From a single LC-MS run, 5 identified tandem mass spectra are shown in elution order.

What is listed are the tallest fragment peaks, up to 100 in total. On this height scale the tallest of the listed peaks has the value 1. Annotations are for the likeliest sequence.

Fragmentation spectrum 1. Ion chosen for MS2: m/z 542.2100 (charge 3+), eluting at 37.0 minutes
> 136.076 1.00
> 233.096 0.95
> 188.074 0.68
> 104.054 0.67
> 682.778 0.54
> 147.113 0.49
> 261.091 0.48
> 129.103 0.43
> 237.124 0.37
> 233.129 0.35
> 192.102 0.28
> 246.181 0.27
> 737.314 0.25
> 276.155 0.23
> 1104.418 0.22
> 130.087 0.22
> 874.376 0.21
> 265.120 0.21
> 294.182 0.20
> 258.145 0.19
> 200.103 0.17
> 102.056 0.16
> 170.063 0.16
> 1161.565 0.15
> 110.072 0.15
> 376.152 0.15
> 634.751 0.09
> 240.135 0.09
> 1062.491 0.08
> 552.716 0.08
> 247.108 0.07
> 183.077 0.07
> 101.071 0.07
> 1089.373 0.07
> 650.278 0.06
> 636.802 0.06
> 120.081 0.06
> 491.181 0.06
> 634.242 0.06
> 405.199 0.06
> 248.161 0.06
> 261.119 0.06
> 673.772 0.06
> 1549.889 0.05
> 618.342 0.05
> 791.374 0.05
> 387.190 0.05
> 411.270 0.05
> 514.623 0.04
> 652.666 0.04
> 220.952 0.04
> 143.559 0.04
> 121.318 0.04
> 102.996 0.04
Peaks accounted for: y1 at 147.11, y2 at 276.16, y3 at 405.20, y5 at 650.28, y6 at 737.31, y7 at 874.38, y9 at 1104.42, y9²⁺ at 552.72, y10²⁺ at 634.24, y11²⁺ at 682.78, b2 at 261.09, b9 at 1089.37, y1-H2O at 129.10, y1-NH3 at 130.09, y2-H2O at 258.15, y3-H2O at 387.19, y11-H2O²⁺ at 673.77, a2 at 233.10, int(PYD) at 376.15, immonium E at 102.06, immonium M at 104.05, immonium H at 110.07, immonium Y at 136.08
Interpretation: MEPYDDHSNMEEK
Probability correct: 90%
PTMs: none | Calculated monoisotopic mass: 1623.6181 Da | Matched intensity: 62% | Protein match: HAUS augmin-like complex subunit 6 (HAUS6, Q7Z4H7) | Protein positions: 218-230 | Order not shown by the fragments: M1-E2

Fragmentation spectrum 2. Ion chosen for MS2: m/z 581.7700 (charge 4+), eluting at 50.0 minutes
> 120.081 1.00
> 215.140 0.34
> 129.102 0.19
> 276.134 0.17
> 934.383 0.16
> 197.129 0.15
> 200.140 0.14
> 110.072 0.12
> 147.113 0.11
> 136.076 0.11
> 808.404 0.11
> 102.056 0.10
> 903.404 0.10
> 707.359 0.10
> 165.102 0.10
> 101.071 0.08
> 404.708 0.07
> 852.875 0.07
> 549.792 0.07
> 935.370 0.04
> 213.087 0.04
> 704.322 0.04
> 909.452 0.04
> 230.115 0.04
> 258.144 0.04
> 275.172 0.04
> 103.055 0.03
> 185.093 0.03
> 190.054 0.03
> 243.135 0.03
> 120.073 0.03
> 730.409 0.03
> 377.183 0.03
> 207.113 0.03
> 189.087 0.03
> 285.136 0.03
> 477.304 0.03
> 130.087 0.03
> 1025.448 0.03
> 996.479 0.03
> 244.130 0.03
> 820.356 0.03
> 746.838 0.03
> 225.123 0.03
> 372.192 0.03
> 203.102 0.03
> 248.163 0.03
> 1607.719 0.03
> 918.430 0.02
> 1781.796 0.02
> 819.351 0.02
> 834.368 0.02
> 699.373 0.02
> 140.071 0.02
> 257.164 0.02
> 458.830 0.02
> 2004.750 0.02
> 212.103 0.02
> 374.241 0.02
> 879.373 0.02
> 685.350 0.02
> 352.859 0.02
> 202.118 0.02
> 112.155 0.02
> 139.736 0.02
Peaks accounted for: y1 at 147.11, y2 at 248.16, y4 at 477.30, y6 at 707.36, y7 at 808.40, y7²⁺ at 404.71, y8 at 909.45, y9 at 996.48, y13²⁺ at 746.84, y14 at 1607.72, y15²⁺ at 852.88, y16²⁺ at 903.40, b2 at 243.14, y1-H2O at 129.10, y1-NH3 at 130.09, b2-H2O at 225.12, b3-H2O at 372.19, a1 at 102.06, a2 at 215.14, int(PD-CO) at 185.09, int(ST) at 189.09, int(QT-CO) at 202.12, int(TT) at 203.10, int(QT-H2O) at 212.10, int(PD) at 213.09, int(QT) at 230.12, int(DK) at 244.13, int(FQ) at 276.13, int(FQT) at 377.18, immonium Q at 101.07, immonium H at 110.07, immonium F at 120.08
Interpretation: ELFQTPDHTEESTTDDKTTK selected as M+1
Probability correct: 90%
PTMs: none | Calculated monoisotopic mass: 2322.0499 Da | Matched intensity: 68% | Protein match: Proliferation marker protein Ki-67 (MKI67, P46013) | Protein positions: 2081-2100 | Order not shown by the fragments: E1-L2, F3-Q4, H8-E11, K17-T18

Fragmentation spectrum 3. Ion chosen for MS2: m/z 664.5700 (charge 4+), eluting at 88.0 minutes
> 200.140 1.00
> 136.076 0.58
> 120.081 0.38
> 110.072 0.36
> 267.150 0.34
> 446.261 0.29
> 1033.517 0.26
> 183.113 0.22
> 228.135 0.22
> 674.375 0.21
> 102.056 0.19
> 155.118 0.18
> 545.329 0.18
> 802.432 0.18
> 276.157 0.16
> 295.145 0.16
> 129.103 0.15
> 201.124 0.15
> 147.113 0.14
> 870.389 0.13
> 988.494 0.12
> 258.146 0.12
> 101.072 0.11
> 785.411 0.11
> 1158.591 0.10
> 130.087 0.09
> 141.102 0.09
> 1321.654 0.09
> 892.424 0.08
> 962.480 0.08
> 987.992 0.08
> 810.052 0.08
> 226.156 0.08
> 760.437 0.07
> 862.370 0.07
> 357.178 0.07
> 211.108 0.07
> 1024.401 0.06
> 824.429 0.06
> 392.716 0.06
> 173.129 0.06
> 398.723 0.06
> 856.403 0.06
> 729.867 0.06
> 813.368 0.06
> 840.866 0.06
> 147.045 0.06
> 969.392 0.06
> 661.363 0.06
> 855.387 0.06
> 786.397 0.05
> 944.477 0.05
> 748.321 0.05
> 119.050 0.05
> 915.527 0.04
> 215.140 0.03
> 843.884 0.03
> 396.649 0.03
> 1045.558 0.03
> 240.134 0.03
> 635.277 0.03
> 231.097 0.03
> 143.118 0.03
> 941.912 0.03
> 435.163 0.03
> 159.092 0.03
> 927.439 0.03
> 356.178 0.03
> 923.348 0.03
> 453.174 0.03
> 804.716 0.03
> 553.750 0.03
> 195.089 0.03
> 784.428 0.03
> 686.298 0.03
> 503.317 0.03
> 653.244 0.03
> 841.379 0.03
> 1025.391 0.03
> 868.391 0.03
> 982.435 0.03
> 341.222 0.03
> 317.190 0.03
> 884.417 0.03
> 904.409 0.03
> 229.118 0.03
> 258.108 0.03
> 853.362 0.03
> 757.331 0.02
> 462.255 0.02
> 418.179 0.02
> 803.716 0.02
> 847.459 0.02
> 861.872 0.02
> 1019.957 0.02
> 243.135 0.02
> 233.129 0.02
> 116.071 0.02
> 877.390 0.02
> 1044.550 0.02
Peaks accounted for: y1 at 147.11, y2 at 276.16, y4 at 446.26, y5 at 545.33, y6 at 674.38, y7 at 802.43, y8 at 915.53, y9 at 1044.55, y10 at 1158.59, y11 at 1321.65, y12²⁺ at 729.87, y17²⁺ at 944.48, y18²⁺ at 987.99, b2 at 228.14, b3 at 357.18, b16²⁺ at 870.39, y1-H2O at 129.10, y1-NH3 at 130.09, y2-H2O at 258.15, y7-H2O at 784.43, y7-NH3 at 785.41, y7-H2O²⁺ at 392.72, b2-NH3 at 211.11, b16-NH3²⁺ at 861.87, b18-NH3²⁺ at 982.44, a2 at 200.14, int(TV-CO) at 173.13, int(TV-H2O) at 183.11, int(GH) at 195.09, int(TV) at 201.12, int(LE-CO) at 215.14, int(EV) at 229.12, int(LE) at 243.14, int(QE) at 258.11, int(EEGH) at 453.17, immonium Q at 101.07, immonium E at 102.06, immonium H at 110.07, immonium Y at 136.08, b16-NH3²⁺ iso1 at 862.37, y18²⁺ iso1 at 988.49, y9 iso1 at 1045.56
Interpretation: NLEEGHSSTVAAHYNELQEVGLEK selected as M+1
Probability correct: 90%
PTMs: none | Calculated monoisotopic mass: 2653.2620 Da | Matched intensity: 63% | Protein match: mRNA cap guanine-N(7) methyltransferase (RNMT, O43148) | Protein positions: 140-163 | Order not shown by the fragments: N1-L2, E4-H6, S8-A12, G21-L22

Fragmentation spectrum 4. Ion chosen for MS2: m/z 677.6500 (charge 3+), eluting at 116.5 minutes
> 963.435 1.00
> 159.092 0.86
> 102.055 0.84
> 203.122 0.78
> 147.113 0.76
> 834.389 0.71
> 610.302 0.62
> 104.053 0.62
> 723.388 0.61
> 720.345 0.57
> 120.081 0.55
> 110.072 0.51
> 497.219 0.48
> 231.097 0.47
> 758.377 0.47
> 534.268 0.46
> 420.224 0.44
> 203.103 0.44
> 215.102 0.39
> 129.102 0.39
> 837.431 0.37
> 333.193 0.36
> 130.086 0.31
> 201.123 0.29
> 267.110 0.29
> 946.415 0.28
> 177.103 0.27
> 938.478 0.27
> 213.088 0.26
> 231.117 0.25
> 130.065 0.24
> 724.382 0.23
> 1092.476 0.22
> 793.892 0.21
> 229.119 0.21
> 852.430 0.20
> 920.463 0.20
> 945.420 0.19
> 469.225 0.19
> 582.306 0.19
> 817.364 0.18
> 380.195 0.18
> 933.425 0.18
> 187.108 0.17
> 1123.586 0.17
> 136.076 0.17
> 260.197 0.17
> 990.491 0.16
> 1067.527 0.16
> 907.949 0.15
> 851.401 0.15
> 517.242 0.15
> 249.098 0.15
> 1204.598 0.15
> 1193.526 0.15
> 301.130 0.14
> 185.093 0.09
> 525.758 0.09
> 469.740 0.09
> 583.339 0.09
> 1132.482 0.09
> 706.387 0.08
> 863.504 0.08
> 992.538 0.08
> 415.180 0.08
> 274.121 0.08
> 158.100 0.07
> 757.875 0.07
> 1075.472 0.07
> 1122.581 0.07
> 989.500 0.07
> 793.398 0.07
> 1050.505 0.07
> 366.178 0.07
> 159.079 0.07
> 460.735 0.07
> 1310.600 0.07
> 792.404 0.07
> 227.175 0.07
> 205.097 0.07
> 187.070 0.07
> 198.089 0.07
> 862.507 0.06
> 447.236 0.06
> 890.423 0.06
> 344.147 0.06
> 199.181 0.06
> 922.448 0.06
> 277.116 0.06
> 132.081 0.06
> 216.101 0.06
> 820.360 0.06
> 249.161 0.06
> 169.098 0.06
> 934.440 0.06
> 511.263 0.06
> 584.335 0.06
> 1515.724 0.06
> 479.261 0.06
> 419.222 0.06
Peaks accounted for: y1 at 147.11, y2 at 333.19, y3 at 420.22, y4 at 534.27, y5 at 720.35, y6 at 834.39, y7 at 963.44, y8 at 1092.48, y9 at 1193.53, b2 at 231.12, b4 at 497.22, b5 at 610.30, b6 at 723.39, b7 at 837.43, b7²⁺ at 419.22, b8 at 938.48, b8²⁺ at 469.74, b9 at 1067.53, b11 at 1310.60, y1-H2O at 129.10, y1-NH3 at 130.09, y4-NH3 at 517.24, y6-NH3 at 817.36, y7-H2O at 945.42, y7-NH3 at 946.42, y12-H2O at 1515.72, b8-H2O at 920.46, b8-H2O²⁺ at 460.74, b15-H2O²⁺ at 933.43, a2 at 203.12, a4 at 469.23, a5 at 582.31, int(IL-CO) at 199.18, int(VE-CO) at 201.12, int(TE-CO) at 203.10, int(TE-H2O) at 213.09, int(IL) at 227.18, int(VE) at 229.12, int(TE) at 231.10, int(EH-H2O) at 249.10, int(EH) at 267.11, int(SW) at 274.12, int(NW) at 301.13, int(VEH) at 366.18, int(EHI) at 380.20, int(VEHI) at 479.26, immonium E at 102.06, immonium M at 104.05, immonium H at 110.07, immonium W at 159.09
Interpretation: MVEHILNTEENWNSWK selected as M+1
Probability correct: 90%
PTMs: none | Calculated monoisotopic mass: 2028.9364 Da | Matched intensity: 72% | Protein match: THO complex subunit 1 (THOC1, Q96FV9) | Protein positions: 377-392 | Order not shown by the fragments: M1-V2, E3-H4

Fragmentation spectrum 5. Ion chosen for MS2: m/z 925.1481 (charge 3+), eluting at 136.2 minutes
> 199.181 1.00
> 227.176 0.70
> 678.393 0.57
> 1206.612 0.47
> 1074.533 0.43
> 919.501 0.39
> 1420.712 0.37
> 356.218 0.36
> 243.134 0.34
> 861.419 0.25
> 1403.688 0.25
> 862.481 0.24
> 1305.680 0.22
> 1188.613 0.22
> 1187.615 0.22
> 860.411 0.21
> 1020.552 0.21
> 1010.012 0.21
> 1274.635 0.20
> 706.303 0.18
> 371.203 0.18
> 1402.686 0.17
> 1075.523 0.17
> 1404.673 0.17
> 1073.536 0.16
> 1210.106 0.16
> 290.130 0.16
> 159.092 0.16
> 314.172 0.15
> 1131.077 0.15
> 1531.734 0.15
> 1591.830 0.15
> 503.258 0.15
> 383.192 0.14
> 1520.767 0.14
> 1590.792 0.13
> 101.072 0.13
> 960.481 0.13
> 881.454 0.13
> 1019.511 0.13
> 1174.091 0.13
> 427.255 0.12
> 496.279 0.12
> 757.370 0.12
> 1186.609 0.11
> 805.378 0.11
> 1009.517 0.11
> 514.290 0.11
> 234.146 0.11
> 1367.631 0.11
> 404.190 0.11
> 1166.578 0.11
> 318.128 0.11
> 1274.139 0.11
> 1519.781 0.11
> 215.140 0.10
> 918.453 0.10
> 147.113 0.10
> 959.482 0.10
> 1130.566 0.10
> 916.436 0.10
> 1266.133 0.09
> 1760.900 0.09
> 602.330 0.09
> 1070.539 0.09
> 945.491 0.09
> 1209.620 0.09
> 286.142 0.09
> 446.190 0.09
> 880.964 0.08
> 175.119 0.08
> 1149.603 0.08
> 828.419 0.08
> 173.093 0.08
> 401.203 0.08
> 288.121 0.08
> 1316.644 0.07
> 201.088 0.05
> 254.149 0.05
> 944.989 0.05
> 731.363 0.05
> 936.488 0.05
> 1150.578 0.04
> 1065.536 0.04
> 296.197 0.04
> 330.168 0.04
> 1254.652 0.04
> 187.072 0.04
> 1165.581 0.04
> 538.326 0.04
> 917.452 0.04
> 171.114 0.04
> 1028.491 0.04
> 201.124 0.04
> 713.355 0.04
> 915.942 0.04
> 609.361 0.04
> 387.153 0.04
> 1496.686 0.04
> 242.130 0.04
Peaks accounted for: y1 at 147.11, y2 at 234.15, y3 at 371.20, y6 at 678.39, y8 at 862.48, y9 at 919.50, y10 at 1020.55, y11 at 1149.60, y12 at 1206.61, y13 at 1305.68, y14 at 1420.71, y15 at 1519.78, y16 at 1590.79, y18 at 1760.90, y18²⁺ at 880.96, y19²⁺ at 944.99, y20²⁺ at 1009.52, y22²⁺ at 1130.57, y23²⁺ at 1174.09, y24²⁺ at 1209.62, y25²⁺ at 1274.14, b2 at 227.18, b3 at 356.22, b4 at 427.26, b5 at 514.29, b10 at 1070.54, b12 at 1254.65, y12-H2O at 1188.61, y14-H2O at 1402.69, y14-NH3 at 1403.69, y19-NH3²⁺ at 936.49, y21-NH3²⁺ at 1065.54, y23-NH3²⁺ at 1165.58, b5-H2O at 496.28, b6-H2O at 609.36, b11-NH3 at 1166.58, a2 at 199.18, int(GL) at 171.11, int(EA-CO) at 173.09, int(GE) at 187.07, int(EA) at 201.09, int(SL) at 201.12, int(LE-CO) at 215.14, int(LE) at 243.13, int(AVD) at 286.14, int(EAS) at 288.12, int(LEA) at 314.17, int(SLE) at 330.17, int(EEQ) at 387.15, int(LEAS) at 401.20, immonium Q at 101.07, y19²⁺ iso1 at 945.49, y20²⁺ iso1 at 1010.01, y22²⁺ iso1 at 1131.08, y25²⁺ iso1 at 1274.64
Interpretation: LLEASLEEQGLAVDVGETGPSPPIHSK
Probability correct: 99%
PTMs: none | Calculated monoisotopic mass: 2772.4182 Da | Matched intensity: 64% | Protein match: BSD domain-containing protein 1 (BSDC1, Q9NW68) | Protein positions: 309-335 | Order not shown by the fragments: L6-E7, P20-S21, P22-I24

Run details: Taxon: Homo sapiens. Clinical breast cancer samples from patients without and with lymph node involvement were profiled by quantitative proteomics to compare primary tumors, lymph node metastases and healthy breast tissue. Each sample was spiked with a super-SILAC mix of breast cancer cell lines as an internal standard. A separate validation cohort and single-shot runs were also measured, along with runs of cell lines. Recorded for this sample: material: cell line. Proteolysis: trypsin. The experiment used HCD for fragmentation.